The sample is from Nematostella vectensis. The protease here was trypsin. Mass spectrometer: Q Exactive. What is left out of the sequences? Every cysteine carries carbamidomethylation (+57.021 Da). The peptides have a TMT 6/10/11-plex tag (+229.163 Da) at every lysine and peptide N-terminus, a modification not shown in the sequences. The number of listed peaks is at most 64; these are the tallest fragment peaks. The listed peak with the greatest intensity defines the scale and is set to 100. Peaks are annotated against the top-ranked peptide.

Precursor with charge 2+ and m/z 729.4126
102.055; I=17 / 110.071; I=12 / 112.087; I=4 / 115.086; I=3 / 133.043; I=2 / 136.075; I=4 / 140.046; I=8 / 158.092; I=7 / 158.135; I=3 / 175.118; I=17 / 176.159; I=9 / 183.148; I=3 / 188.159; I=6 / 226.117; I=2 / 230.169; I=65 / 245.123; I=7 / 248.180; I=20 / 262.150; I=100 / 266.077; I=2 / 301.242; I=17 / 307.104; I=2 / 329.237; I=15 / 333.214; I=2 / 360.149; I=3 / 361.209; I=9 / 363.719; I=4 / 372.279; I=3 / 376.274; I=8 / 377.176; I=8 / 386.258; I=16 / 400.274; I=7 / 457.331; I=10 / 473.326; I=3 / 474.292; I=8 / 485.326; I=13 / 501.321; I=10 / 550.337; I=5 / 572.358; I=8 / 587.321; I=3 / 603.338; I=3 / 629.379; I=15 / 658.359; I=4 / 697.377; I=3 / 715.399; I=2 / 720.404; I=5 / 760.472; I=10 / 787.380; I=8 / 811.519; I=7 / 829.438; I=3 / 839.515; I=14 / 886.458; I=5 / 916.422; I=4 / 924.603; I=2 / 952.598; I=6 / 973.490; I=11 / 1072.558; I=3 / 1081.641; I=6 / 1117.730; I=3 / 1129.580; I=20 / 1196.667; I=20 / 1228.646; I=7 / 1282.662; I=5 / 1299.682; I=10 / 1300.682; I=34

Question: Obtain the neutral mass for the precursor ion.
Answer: Neutral mass = 2 × (m/z − 1.00728) = 1456.811 Da.

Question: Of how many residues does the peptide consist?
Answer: 12 residues in total.

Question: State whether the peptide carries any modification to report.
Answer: No modifications to list.

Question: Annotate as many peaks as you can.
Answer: 175.118 -> y1; 262.150 -> y2; 377.176 -> y3; 829.438 -> y7; 886.458 -> y8; 973.490 -> y9; 1072.558 -> y10; 1129.580 -> y11; 329.237 -> b1; 386.258 -> b2; 485.326 -> b3; 572.358 -> b4; 629.379 -> b5; 839.515 -> b7; 952.598 -> b8; 1081.641 -> b9; 1196.667 -> b10; 158.092 -> y1-NH3; 245.123 -> y2-NH3; 360.149 -> y3-NH3; 301.242 -> a1; 457.331 -> a3; 811.519 -> a7; 924.603 -> a8; 720.404 -> prec-H2O^2+; 102.055 -> imm(E); 112.087 -> imm(R-NH3); 230.169 -> whole tag

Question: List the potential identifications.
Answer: VGVSGPLLEDSR [99%]

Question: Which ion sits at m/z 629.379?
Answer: Identity of m/z 629.379: b5 - the first 5 residues (VGVSG), charge 1+.

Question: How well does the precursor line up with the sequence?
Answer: Computed m/z 729.4117, giving +1.2 ppm error.

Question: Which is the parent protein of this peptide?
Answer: Carbohydrate-binding domain-containing protein (NEMVEDRAFT_v1g113088, A7SC99), residues 47 to 58.

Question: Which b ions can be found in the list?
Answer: b1, b2, b3, b4, b5, b7, b8, b9 and b10.